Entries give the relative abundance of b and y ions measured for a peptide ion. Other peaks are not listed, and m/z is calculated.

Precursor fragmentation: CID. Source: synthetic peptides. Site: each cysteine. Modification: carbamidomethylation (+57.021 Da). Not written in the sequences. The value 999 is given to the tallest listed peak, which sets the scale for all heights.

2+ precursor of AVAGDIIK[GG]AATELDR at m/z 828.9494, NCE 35
242.150 20 b3
290.146 60 y2
299.171 10 b4
403.230 150 y3
414.198 80 b5
441.756 30 b8^2
509.270 100 y8^2
512.793 20 b10^2
527.282 220 b6
532.273 250 y4
565.812 100 y9^2
622.354 130 y10^2
627.838 20 b12^2
633.320 529 y5
640.366 210 b7
679.867 50 y11^2
684.380 20 b13^2
704.357 569 y6
708.378 220 y12^2
741.894 20 b14^2
743.897 549 y13^2
775.394 999 y7
793.431 70 y14^2
882.504 310 b8
953.541 210 b9
1017.532 849 y8
1024.579 220 b10
1125.626 100 b11
1130.616 539 y9
1243.700 140 y10
1254.669 100 b12
1358.727 40 y11
1367.753 70 b13
1415.749 50 y12
1482.780 70 b14
1486.786 40 y13

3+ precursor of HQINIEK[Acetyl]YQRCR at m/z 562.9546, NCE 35
266.125 60 b2
379.209 10 b3
476.743 130 y6^2
493.252 10 b4
534.777 10 b8^2
541.264 30 y7^2
597.806 30 y8^2
606.336 10 b5
654.828 130 y9^2
711.370 829 y10^2
735.378 30 b6
756.872 20 b11^2
775.399 999 y11^2
905.484 10 b7

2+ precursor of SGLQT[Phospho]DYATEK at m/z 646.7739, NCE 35
258.145 460 b3
276.155 320 y2
306.155 20 y5^2
363.669 30 y6^2
377.203 819 y3
386.203 340 b4
448.240 739 y4
454.176 20 y7^2
518.205 460 y8^2
567.217 90 b5
574.747 829 y9^2
603.258 420 y10^2
611.304 999 y5
682.244 400 b6
726.330 519 y6
845.308 220 b7
907.344 739 y7
916.345 200 b8
1017.392 200 b9
1035.403 130 y8
1146.435 150 b10
1148.487 60 y9

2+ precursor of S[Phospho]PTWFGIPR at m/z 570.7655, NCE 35
175.119 50 y1
265.058 120 b2
272.172 919 y2
366.106 80 b3
385.256 130 y3
388.216 20 y6^2
438.740 200 y7^2
442.277 460 y4
487.266 50 y8^2
552.185 350 b4
589.346 999 y5
699.254 100 b5
756.275 30 b6
775.425 270 y6
869.359 270 b7
876.473 70 y7
966.412 20 b8

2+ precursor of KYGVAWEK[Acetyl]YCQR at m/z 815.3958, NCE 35
292.166 110 b2
303.178 20 y2
349.187 30 b3
353.190 70 b6^2
417.711 110 b7^2
448.255 130 b4
463.208 170 y3
502.764 80 b8^2
519.293 150 b5
556.253 350 y7^2
584.295 20 b9^2
591.772 90 y8^2
626.271 500 y4
641.306 40 y9^2
664.311 30 b10^2
705.372 220 b6
728.340 120 b11^2
751.348 410 y11^2
796.377 589 y5
834.414 170 b7
925.420 729 y6
1004.520 120 b8
1111.499 869 y7
1167.583 80 b9
1182.536 999 y8
1281.604 100 y9
1327.614 70 b10
1338.626 380 y10
1455.673 40 b11
1501.689 160 y11

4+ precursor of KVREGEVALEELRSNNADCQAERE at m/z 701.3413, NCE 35
266.820 10 b7^3
285.672 20 b5^2
304.162 110 y2
350.193 40 b6^2
384.272 30 b3
396.669 170 y6^2
399.727 130 b7^2
433.204 200 y3
435.246 360 b8^2
451.917 10 b12^3
454.182 60 y7^2
483.876 40 y12^3
489.701 30 y8^2
491.788 579 b9^2
504.241 519 y4
513.314 10 b4
532.962 20 b14^3
546.722 30 y9^2
556.309 330 b10^2
564.585 30 y14^3
570.336 100 b5
570.976 180 b15^3
603.744 120 y10^2
607.599 50 y15^3
608.990 779 b16^3
620.830 410 b11^2
632.300 549 y5
632.669 529 b17^3
645.294 130 y16^3
647.260 70 y11^2
668.973 70 y17^3
671.012 799 b18^3
677.372 280 b12^2
724.355 140 b19^3
725.310 220 y12^2
745.010 30 y19^3
755.423 270 b13^2
764.017 40 y20^3
767.041 230 b20^3
781.852 490 y13^2
790.720 210 b21^3
792.331 470 y6
798.447 110 b7
807.031 10 y21^3
833.735 110 b22^3
846.374 539 y14^2
855.960 210 b15^2
869.484 190 b8
885.768 190 b23^3
892.088 320 y23^3
907.357 470 y7
910.895 999 y15^2
912.982 470 b16^2
948.500 360 b17^2
967.437 589 y16^2
978.395 210 y8
982.568 80 b9
1002.956 280 y17^2
1006.014 519 b18^2
1052.490 40 y18^2
1086.029 10 b19^2
1092.438 20 y9
1111.611 20 b10
1240.653 10 b11

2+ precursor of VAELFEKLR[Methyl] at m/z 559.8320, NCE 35
171.113 120 b2
189.135 170 y1
300.155 390 b3
302.219 250 y2
353.716 80 y5^2
410.258 470 y6^2
413.239 999 b4
430.314 410 y3
465.768 490 b8^2
474.779 669 y7^2
510.298 909 y8^2
689.350 120 b6
706.425 919 y5
817.445 60 b7
819.509 380 y6
930.529 140 b8
948.551 250 y7
1019.588 20 y8

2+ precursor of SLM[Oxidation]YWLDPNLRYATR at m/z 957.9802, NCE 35
348.159 19 b3
495.778 426 y8^2
510.267 37 y4
511.222 37 b4
697.301 74 b5
784.882 37 b12^2
810.385 55 b6
893.495 555 y7
914.464 92 y14^2
990.548 999 y8

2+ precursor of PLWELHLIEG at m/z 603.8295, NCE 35
205.082 40 y2
211.144 60 b2
318.166 30 y3
388.708 80 b6^2
397.223 30 b3
431.250 50 y4
445.250 370 b7^2
498.761 10 y8^2
501.792 230 b8^2
526.266 60 b4
566.313 999 b9^2
568.309 80 y5
639.350 40 b5
681.393 50 y6
776.409 120 b6
810.436 60 y7
889.493 190 b7
996.515 280 y8
1002.577 370 b8
1109.599 20 y9

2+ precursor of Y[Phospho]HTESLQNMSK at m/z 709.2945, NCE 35
234.145 70 y2
365.185 80 y3
381.096 999 b2
479.228 150 y4
482.144 120 b3
527.206 30 b8^2
587.780 110 y10^2
592.726 120 b9^2
607.287 100 y5
611.186 150 b4
636.242 20 b10^2
698.218 20 b5
720.371 60 y6
807.403 260 y7
811.302 70 b6
936.445 250 y8
939.361 160 b7
1037.493 519 y9
1053.404 100 b8
1184.444 100 b9
1271.476 20 b10

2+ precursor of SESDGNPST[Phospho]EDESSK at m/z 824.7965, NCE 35
321.177 90 y3
419.141 80 b4
450.219 70 y4
476.162 30 b5
530.198 20 y9^2
565.246 200 y5
587.219 40 y10^2
590.205 190 b6
615.730 40 y11^2
673.243 80 y12^2
687.258 40 b7
694.289 120 y6
716.759 440 y13^2
774.290 70 b8
781.281 50 y14^2
875.303 70 y7
955.304 20 b9
962.335 80 y8
1059.388 999 y9
1084.347 50 b10
1173.431 50 y10
1199.374 80 b11
1230.452 170 y11
1328.416 40 b12
1345.479 40 y12
1415.448 30 b13
1432.511 30 y13
1502.480 50 b14

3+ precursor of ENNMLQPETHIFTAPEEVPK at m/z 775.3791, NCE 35
244.166 10 y2
358.136 10 b3
472.277 40 y4
489.176 20 b4
601.319 20 y5
602.260 30 b5
634.338 10 y11^2
654.306 20 b11^2
684.862 30 y12^2
698.372 90 y6
727.840 20 b12^2
730.319 60 b6
749.383 10 y13^2
769.409 10 y7
797.909 999 y14^2
813.883 30 b14^2
862.409 190 b15^2
870.457 70 y8
918.481 290 y16^2
984.001 70 y17^2
1017.525 40 y9
1040.986 100 b18^2